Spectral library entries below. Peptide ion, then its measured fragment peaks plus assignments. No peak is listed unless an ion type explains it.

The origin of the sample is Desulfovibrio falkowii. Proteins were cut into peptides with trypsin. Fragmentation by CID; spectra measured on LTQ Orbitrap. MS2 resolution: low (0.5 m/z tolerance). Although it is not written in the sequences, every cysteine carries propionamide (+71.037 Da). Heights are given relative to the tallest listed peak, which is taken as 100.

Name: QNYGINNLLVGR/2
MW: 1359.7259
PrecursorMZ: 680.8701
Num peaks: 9
232.31 7 y2
331.25 3 y3
444.10 11 y4
662.41 14 a6
671.89 100 prec-H2O++
785.51 19 y7
900.50 14 b8-NH3
955.73 6 y9
1118.53 8 y10
Est. probability: 99%

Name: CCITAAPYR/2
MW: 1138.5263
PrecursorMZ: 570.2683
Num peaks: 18
338.32 10 y2
348.89 68 b2
435.24 57 y3
436.28 16 y3 M+1
461.98 46 b3
506.30 54 y4
507.11 10 y4 M+1
559.36 7 y5-H2O
561.11 31 prec-H2O++
577.28 18 y5
616.29 17 b5-H2O
634.29 12 b5
678.36 100 y6
679.46 58 y6 M+1
705.10 29 b6
706.05 8 b6 M+1
784.45 8 b7-H2O
791.64 74 y7
Est. probability: 99%

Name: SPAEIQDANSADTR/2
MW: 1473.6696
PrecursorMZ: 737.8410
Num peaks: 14
276.27 41 y2
385.02 17 b4
462.12 28 y4
498.04 50 b5
549.31 20 y5
626.09 8 b6
663.35 16 y6
794.22 7 b8-H2O
926.40 21 b9
977.43 100 y9
996.43 12 b10-NH3
1013.51 17 b10
1199.34 32 b12
1290.68 14 y12
Est. probability: 99%

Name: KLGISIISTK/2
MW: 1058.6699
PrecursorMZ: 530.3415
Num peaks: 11
225.04 12 b2-NH3
299.21 9 b3
335.14 20 y3
412.29 32 b4
521.72 100 prec-H2O++
561.31 11 y5
648.33 11 y6
725.51 22 b7
726.42 9 b7 M+1
818.67 59 y8
931.75 62 y9
Est. probability: 99%